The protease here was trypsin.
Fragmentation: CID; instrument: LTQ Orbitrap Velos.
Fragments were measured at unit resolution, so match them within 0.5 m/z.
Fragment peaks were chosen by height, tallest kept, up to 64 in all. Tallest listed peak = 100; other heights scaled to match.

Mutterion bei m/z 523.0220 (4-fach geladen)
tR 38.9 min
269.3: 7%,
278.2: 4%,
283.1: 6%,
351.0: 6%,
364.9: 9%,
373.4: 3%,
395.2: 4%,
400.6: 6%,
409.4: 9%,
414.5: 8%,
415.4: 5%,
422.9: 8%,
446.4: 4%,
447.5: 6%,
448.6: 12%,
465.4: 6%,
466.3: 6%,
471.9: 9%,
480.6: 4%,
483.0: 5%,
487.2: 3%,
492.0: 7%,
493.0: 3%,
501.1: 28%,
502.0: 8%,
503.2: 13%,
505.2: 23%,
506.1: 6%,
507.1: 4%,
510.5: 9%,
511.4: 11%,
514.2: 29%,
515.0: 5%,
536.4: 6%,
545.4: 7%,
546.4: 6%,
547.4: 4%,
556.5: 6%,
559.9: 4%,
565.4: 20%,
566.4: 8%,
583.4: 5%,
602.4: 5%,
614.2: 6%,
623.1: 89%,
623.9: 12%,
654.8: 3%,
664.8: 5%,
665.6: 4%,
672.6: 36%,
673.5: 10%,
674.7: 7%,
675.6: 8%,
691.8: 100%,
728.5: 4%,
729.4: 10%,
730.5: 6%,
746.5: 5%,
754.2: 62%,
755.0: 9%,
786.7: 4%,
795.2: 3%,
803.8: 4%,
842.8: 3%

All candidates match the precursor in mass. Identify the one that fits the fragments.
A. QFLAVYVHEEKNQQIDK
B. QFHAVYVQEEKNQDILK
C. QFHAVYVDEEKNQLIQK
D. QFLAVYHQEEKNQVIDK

Option C: QFHAVYVDEEKNQLIQK.

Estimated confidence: high, 99%
Identified fragments: 448.6 is y11³⁺, 471.9 is b8-H2O²⁺, 501.1 is y8²⁺, 503.2 is y12³⁺, 565.4 is y9²⁺, 583.4 is b5, 623.1 is y10²⁺, 672.6 is y11²⁺, 729.4 is b6-NH3, 730.5 is b6-NH3 isotope, 754.2 is y12²⁺